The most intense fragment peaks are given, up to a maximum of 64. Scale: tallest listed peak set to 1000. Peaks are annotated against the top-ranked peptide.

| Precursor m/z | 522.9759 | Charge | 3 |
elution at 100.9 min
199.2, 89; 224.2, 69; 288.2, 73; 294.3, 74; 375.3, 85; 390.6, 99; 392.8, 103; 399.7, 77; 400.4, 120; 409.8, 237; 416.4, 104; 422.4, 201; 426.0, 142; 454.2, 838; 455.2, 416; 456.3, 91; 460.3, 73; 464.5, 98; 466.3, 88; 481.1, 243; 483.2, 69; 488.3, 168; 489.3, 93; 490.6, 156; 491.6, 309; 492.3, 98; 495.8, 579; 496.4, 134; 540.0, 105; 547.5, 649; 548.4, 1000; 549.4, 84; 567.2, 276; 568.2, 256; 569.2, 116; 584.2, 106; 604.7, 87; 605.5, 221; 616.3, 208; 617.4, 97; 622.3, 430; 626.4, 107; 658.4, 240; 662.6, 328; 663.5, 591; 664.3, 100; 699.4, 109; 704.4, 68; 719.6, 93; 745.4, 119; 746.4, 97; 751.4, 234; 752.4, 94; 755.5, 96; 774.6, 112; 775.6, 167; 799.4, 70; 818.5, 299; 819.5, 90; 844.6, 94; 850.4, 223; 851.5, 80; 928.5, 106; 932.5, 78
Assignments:
- y2 +LR[+6.0201], 294.3
- y3 +Q, 422.4
- y5 +LS, 622.3
- y6 +E, 751.4
- y7 +V, 850.4
- y7 2+, 426.0
- y8 2+ +K[+4.0251], 491.6
- y9 2+ +L, 548.4
- y11 2+ +DD, 663.5
- b2-H2O, 224.2
- b4-H2O, 454.2
- b5-H2O, 567.2
- b7-NH3, 799.4
- b7-H2O 2+, 399.7
- y6 13C, 752.4
- y7 13C, 851.5
Likeliest peptide: QLDDLK[+4.0251]VELSQLR[+6.0201]
How sure: near certain
Elemental formula: C61[13C]6H113[2H]4N19O23
Explained intensity: 39%
Source protein: Large ribosomal subunit protein uL29 (RPL35, P42766)
Neutral mass: 1565.906 Da
Stretches of unproven order: Q1-L2, L9-S10, L12-R13

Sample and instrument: Sample source (organism): Homo sapiens. The study identifies interaction partners of the retromer-associated sorting nexin SNX3 in human cells to understand how SNX3-retromer sorts the Wnt chaperone Wntless. GFP, GFP-SNX3 and GFP-SNX12 expressing RPE-1 cells were SILAC-labelled, immunoisolated with GFP traps, pooled and analysed together in one multiplexed LC-MS/MS dataset. Recorded for this sample: strain: RPE-1; material: cell lysate; extract: GFP nanotrap immunoprecipitation; silac channels: GFP (light), GFP-SNX3 (medium), GFP-SNX12 (heavy). Proteolytic enzyme: trypsin. Recorded with CID fragmentation (instrument: LTQ Orbitrap Velos). MS2 resolution: low (0.5 m/z tolerance).